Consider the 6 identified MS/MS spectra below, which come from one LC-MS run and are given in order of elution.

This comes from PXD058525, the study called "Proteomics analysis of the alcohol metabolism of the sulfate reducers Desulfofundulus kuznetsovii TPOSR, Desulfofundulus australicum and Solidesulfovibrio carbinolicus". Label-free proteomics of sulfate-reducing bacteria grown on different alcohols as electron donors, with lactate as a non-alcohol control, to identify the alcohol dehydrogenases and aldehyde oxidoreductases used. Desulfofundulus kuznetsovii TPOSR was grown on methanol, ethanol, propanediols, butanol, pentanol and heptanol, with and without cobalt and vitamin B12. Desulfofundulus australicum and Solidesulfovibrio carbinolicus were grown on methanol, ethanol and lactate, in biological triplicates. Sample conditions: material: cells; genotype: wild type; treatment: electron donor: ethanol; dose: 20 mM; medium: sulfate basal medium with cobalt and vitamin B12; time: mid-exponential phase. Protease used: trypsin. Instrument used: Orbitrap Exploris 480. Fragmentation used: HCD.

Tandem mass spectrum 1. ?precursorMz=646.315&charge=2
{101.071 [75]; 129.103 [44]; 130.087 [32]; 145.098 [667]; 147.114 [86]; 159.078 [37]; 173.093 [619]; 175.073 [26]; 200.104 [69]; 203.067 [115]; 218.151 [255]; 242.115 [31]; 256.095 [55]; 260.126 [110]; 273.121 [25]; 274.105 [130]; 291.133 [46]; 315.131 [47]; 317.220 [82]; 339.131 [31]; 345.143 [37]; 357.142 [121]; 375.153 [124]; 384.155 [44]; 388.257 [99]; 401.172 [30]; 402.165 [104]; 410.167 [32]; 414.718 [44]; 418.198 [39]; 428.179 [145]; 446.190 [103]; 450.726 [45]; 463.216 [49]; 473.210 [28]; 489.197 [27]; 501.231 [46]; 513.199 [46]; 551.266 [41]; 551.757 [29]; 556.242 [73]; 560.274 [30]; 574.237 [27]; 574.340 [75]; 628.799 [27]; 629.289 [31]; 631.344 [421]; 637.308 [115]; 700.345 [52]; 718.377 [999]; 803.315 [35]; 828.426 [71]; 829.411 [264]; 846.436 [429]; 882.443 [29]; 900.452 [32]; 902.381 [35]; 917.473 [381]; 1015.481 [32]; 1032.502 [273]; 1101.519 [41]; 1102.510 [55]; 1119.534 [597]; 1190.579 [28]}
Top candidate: TASDAQSGGEAVAK (confidence 0.99)
Marked peaks:
{101.071 [75] imm(Q); 129.103 [44] y1-H2O; 130.087 [32] y1-NH3; 145.098 [667] a2; 147.114 [86] y1; 159.078 [37] int(AS); 173.093 [619] b2; 175.073 [26] int(SD-CO); 200.104 [69] int(AQ); 203.067 [115] int(SD); 218.151 [255] y2; 242.115 [31] b3-H2O; 256.095 [55] int(ASD-H2O); 260.126 [110] b3; 273.121 [25] int(QSG); 274.105 [130] int(ASD); 291.133 [46] ?; 315.131 [47] int(DAQ); 317.220 [82] y3; 339.131 [31] ?; 345.143 [37] int(ASDA); 357.142 [121] b4-H2O; 375.153 [124] b4; 384.155 [44] ?; 388.257 [99] y4; 401.172 [30] ?; 402.165 [104] int(SDAQ); 410.167 [32] ?; 414.718 [44] y9-H2O 2+; 418.198 [39] a5; 428.179 [145] b5-H2O; 446.190 [103] b5; 450.726 [45] y10-NH3 2+; 463.216 [49] ?; 473.210 [28] ?; 489.197 [27] ?; 501.231 [46] ?; 513.199 [46] ?; 551.266 [41] y12-H2O 2+; 551.757 [29] y12-NH3 2+; 556.242 [73] b6-H2O; 560.274 [30] y12 2+; 574.237 [27] ?; 574.340 [75] ?; 628.799 [27] ?; 629.289 [31] ?; 631.344 [421] y7; 637.308 [115] p-H2O 2+; 700.345 [52] ?; 718.377 [999] y8; 803.315 [35] ?; 828.426 [71] y9-H2O; 829.411 [264] y9-NH3; 846.436 [429] y9; 882.443 [29] ?; 900.452 [32] y10-NH3; 902.381 [35] ?; 917.473 [381] y10; 1015.481 [32] y11-NH3; 1032.502 [273] y11; 1101.519 [41] y12-H2O; 1102.510 [55] y12-NH3; 1119.534 [597] y12; 1190.579 [28] y13}

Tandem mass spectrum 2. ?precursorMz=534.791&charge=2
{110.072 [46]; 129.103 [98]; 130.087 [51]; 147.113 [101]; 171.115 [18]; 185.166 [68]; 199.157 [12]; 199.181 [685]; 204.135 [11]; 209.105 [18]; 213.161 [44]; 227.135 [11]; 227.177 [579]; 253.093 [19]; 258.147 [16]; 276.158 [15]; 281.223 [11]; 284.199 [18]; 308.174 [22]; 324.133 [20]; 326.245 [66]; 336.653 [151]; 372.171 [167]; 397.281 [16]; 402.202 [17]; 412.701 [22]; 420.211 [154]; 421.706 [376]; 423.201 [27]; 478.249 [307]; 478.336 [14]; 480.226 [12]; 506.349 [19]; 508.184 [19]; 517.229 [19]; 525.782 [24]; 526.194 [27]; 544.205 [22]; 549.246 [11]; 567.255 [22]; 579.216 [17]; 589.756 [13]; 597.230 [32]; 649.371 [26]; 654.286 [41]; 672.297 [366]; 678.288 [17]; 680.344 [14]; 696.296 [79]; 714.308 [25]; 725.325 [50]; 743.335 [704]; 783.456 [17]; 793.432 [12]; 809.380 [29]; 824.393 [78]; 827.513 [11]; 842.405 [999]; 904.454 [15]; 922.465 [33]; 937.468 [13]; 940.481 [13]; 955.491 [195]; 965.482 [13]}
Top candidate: ILVAHDGSEK (confidence 0.99)
Marked peaks:
{110.072 [46] imm(H); 129.103 [98] y1-H2O; 130.087 [51] y1-NH3; 147.113 [101] y1; 171.115 [18] int(VA); 185.166 [68] int(LV-CO); 199.157 [12] ?; 199.181 [685] a2; 204.135 [11] ?; 209.105 [18] int(AH); 213.161 [44] int(LV); 227.135 [11] ?; 227.177 [579] b2; 253.093 [19] int(HD); 258.147 [16] y2-H2O; 276.158 [15] y2; 281.223 [11] ?; 284.199 [18] int(LVA); 308.174 [22] int(VAH); 324.133 [20] int(AHD); 326.245 [66] b3; 336.653 [151] y6 2+; 372.171 [167] y7 2+; 397.281 [16] b4; 402.202 [17] y4-H2O; 412.701 [22] y8-H2O 2+; 420.211 [154] y4; 421.706 [376] y8 2+; 423.201 [27] int(VAHD); 478.249 [307] y9 2+; 478.336 [14] ?; 480.226 [12] ?; 506.349 [19] ?; 508.184 [19] ?; 517.229 [19] y5-H2O; 525.782 [24] p-H2O 2+; 526.194 [27] ?; 544.205 [22] ?; 549.246 [11] ?; 567.255 [22] ?; 579.216 [17] ?; 589.756 [13] ?; 597.230 [32] ?; 649.371 [26] b6; 654.286 [41] y6-H2O; 672.297 [366] y6; 678.288 [17] ?; 680.344 [14] ?; 696.296 [79] ?; 714.308 [25] ?; 725.325 [50] y7-H2O; 743.335 [704] y7; 783.456 [17] ?; 793.432 [12] b8; 809.380 [29] ?; 824.393 [78] y8-H2O; 827.513 [11] ?; 842.405 [999] y8; 904.454 [15] b9-H2O; 922.465 [33] b9; 937.468 [13] ?; 940.481 [13] ?; 955.491 [195] y9; 965.482 [13] ?}

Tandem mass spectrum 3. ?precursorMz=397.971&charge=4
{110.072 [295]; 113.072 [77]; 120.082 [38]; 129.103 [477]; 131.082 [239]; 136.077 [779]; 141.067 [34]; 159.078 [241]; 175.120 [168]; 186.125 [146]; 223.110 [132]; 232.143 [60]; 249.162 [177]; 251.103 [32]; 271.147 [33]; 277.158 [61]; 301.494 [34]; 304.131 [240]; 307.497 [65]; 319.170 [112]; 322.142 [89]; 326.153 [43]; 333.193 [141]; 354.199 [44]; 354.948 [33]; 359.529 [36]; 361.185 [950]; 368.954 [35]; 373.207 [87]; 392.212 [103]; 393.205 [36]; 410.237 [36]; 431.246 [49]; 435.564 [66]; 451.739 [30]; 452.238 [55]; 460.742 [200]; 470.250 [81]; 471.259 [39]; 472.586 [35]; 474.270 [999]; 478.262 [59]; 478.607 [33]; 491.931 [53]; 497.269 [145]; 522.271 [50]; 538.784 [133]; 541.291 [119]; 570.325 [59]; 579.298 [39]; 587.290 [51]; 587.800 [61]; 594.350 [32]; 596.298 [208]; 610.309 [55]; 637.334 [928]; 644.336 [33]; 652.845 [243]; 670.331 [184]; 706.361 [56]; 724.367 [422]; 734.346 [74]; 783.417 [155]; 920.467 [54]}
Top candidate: VGKLDGVHLEAHTGR (confidence 0.99)
Marked peaks:
{110.072 [295] imm(H); 113.072 [77] ?; 120.082 [38] ?; 129.103 [477] a2; 131.082 [239] ?; 136.077 [779] ?; 141.067 [34] ?; 159.078 [241] ?; 175.120 [168] y1; 186.125 [146] ?; 223.110 [132] ?; 232.143 [60] y2; 249.162 [177] ?; 251.103 [32] ?; 271.147 [33] y5 2+; 277.158 [61] b6-NH3 2+; 301.494 [34] ?; 304.131 [240] ?; 307.497 [65] y8 3+; 319.170 [112] ?; 322.142 [89] ?; 326.153 [43] ?; 333.193 [141] y3; 354.199 [44] ?; 354.948 [33] ?; 359.529 [36] y10 3+; 361.185 [950] ?; 368.954 [35] ?; 373.207 [87] y14 4+; 392.212 [103] y7 2+; 393.205 [36] ?; 410.237 [36] ?; 431.246 [49] ?; 435.564 [66] y12 3+; 451.739 [30] y8-H2O 2+; 452.238 [55] y4-H2O; 460.742 [200] y8 2+; 470.250 [81] y4; 471.259 [39] ?; 472.586 [35] ?; 474.270 [999] ?; 478.262 [59] y13 3+; 478.607 [33] ?; 491.931 [53] ?; 497.269 [145] y14 3+; 522.271 [50] ?; 538.784 [133] y10 2+; 541.291 [119] y5; 570.325 [59] b6; 579.298 [39] ?; 587.290 [51] y11-H2O 2+; 587.800 [61] ?; 594.350 [32] ?; 596.298 [208] y11 2+; 610.309 [55] ?; 637.334 [928] ?; 644.336 [33] y12-NH3 2+; 652.845 [243] y12 2+; 670.331 [184] y6; 706.361 [56] ?; 724.367 [422] ?; 734.346 [74] ?; 783.417 [155] y7; 920.467 [54] y8}
Apparently also in the isolation window: ASYLGER, charge 2, m/z 398.21; its peaks: 159.078 = b2; 322.142 = b3; 361.185 = y3; 474.270 = y4; 637.334 = y5; 724.367 = y6

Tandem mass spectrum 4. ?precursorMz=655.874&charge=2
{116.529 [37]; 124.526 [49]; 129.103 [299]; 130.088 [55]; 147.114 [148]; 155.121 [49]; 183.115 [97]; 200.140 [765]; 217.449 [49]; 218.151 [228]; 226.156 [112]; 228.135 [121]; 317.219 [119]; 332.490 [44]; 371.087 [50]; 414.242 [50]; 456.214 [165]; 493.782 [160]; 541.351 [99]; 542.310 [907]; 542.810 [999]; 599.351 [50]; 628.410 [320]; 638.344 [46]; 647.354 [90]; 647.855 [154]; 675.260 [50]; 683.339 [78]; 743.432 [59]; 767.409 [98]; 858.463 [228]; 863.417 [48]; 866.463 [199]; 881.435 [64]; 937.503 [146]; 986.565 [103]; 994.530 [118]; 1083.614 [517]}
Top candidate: NLPKDDPTLVAK (confidence 0.99)
Marked peaks:
{116.529 [37] ?; 124.526 [49] ?; 129.103 [299] y1-H2O; 130.088 [55] y1-NH3; 147.114 [148] y1; 155.121 [49] ?; 183.115 [97] ?; 200.140 [765] a2; 217.449 [49] ?; 218.151 [228] y2; 226.156 [112] int(PK); 228.135 [121] b2; 317.219 [119] y3; 332.490 [44] ?; 371.087 [50] ?; 414.242 [50] ?; 456.214 [165] int(PKDD); 493.782 [160] y9 2+; 541.351 [99] ?; 542.310 [907] y10 2+; 542.810 [999] y10 2+ isotope; 599.351 [50] ?; 628.410 [320] y6; 638.344 [46] ?; 647.354 [90] p-NH3 2+; 647.855 [154] ?; 675.260 [50] ?; 683.339 [78] b6; 743.432 [59] y7; 767.409 [98] ?; 858.463 [228] y8; 863.417 [48] b8-H2O; 866.463 [199] ?; 881.435 [64] b8; 937.503 [146] ?; 986.565 [103] y9; 994.530 [118] b9; 1083.614 [517] y10}

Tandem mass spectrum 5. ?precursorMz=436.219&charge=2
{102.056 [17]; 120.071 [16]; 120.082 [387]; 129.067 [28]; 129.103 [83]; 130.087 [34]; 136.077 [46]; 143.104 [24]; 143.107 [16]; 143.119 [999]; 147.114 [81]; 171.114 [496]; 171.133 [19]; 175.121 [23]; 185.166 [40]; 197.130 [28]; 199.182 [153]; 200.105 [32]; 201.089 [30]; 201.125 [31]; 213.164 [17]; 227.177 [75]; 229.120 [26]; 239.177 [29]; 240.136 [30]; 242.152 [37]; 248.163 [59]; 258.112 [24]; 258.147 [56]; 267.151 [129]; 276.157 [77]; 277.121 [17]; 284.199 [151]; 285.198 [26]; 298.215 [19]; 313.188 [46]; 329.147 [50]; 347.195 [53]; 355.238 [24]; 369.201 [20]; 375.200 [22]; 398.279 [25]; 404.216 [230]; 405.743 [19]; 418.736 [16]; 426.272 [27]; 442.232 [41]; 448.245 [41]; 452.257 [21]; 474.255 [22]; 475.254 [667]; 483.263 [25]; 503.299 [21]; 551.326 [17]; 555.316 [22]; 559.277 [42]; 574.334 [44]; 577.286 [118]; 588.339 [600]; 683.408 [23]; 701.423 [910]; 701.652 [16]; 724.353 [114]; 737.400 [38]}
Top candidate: FFEAETK (confidence 0.90)
Marked peaks:
{102.056 [17] imm(E); 120.071 [16] ?; 120.082 [387] imm(F); 129.067 [28] ?; 129.103 [83] y1-H2O; 130.087 [34] y1-NH3; 136.077 [46] ?; 143.104 [24] ?; 143.107 [16] ?; 143.119 [999] ?; 147.114 [81] y1; 171.114 [496] ?; 171.133 [19] ?; 175.121 [23] ?; 185.166 [40] ?; 197.130 [28] ?; 199.182 [153] ?; 200.105 [32] ?; 201.089 [30] ?; 201.125 [31] ?; 213.164 [17] ?; 227.177 [75] ?; 229.120 [26] ?; 239.177 [29] ?; 240.136 [30] ?; 242.152 [37] ?; 248.163 [59] y2; 258.112 [24] ?; 258.147 [56] ?; 267.151 [129] a2; 276.157 [77] ?; 277.121 [17] ?; 284.199 [151] ?; 285.198 [26] ?; 298.215 [19] ?; 313.188 [46] ?; 329.147 [50] ?; 347.195 [53] ?; 355.238 [24] ?; 369.201 [20] ?; 375.200 [22] ?; 398.279 [25] ?; 404.216 [230] ?; 405.743 [19] ?; 418.736 [16] ?; 426.272 [27] ?; 442.232 [41] ?; 448.245 [41] y4; 452.257 [21] ?; 474.255 [22] ?; 475.254 [667] ?; 483.263 [25] ?; 503.299 [21] ?; 551.326 [17] ?; 555.316 [22] ?; 559.277 [42] y5-H2O; 574.334 [44] ?; 577.286 [118] y5; 588.339 [600] ?; 683.408 [23] ?; 701.423 [910] ?; 701.652 [16] ?; 724.353 [114] y6; 737.400 [38] ?}
Apparently also in the isolation window: AVLLAGAEK, charge 2, m/z 436.27; its peaks: 171.114 = b2; 276.157 = y2; 284.199 = b3; 347.195 = y3; 404.216 = y4; 475.254 = y5; 588.339 = y6; 701.423 = y7

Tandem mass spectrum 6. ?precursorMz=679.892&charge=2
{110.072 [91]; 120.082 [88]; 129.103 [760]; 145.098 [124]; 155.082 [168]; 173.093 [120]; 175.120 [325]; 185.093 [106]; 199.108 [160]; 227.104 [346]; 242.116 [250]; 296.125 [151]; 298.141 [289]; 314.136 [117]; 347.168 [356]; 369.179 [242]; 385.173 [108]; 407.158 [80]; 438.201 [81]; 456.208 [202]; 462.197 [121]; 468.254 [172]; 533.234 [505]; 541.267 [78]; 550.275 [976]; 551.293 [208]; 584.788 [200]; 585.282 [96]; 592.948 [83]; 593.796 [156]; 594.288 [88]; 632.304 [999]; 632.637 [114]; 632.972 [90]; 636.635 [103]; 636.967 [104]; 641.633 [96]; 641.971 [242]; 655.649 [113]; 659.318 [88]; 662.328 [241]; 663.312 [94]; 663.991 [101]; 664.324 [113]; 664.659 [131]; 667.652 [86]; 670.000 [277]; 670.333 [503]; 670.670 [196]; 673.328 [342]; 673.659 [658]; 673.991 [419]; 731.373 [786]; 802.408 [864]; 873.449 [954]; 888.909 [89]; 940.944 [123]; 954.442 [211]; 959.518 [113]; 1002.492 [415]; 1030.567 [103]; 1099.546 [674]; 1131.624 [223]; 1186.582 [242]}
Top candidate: KVTAGNLGTTLAGR (confidence 0.90)
Marked peaks:
{110.072 [91] ?; 120.082 [88] ?; 129.103 [760] ?; 145.098 [124] ?; 155.082 [168] ?; 173.093 [120] ?; 175.120 [325] y1; 185.093 [106] ?; 199.108 [160] ?; 227.104 [346] ?; 242.116 [250] ?; 296.125 [151] ?; 298.141 [289] ?; 314.136 [117] ?; 347.168 [356] ?; 369.179 [242] ?; 385.173 [108] ?; 407.158 [80] ?; 438.201 [81] ?; 456.208 [202] ?; 462.197 [121] ?; 468.254 [172] ?; 533.234 [505] ?; 541.267 [78] ?; 550.275 [976] ?; 551.293 [208] ?; 584.788 [200] ?; 585.282 [96] ?; 592.948 [83] ?; 593.796 [156] ?; 594.288 [88] ?; 632.304 [999] ?; 632.637 [114] ?; 632.972 [90] ?; 636.635 [103] ?; 636.967 [104] ?; 641.633 [96] ?; 641.971 [242] ?; 655.649 [113] ?; 659.318 [88] ?; 662.328 [241] ?; 663.312 [94] ?; 663.991 [101] ?; 664.324 [113] ?; 664.659 [131] ?; 667.652 [86] ?; 670.000 [277] ?; 670.333 [503] ?; 670.670 [196] ?; 673.328 [342] ?; 673.659 [658] ?; 673.991 [419] ?; 731.373 [786] ?; 802.408 [864] ?; 873.449 [954] ?; 888.909 [89] ?; 940.944 [123] ?; 954.442 [211] ?; 959.518 [113] y10; 1002.492 [415] ?; 1030.567 [103] y11; 1099.546 [674] ?; 1131.624 [223] y12; 1186.582 [242] ?}
Apparently also in the isolation window: ATSPEAAVVADGDR, charge 2, m/z 679.83; its peaks: 173.093 = b2; 347.168 = y3; 462.197 = y4; 533.234 = y5; 632.304 = y6; 731.373 = y7; 802.408 = y8; 1002.492 = y10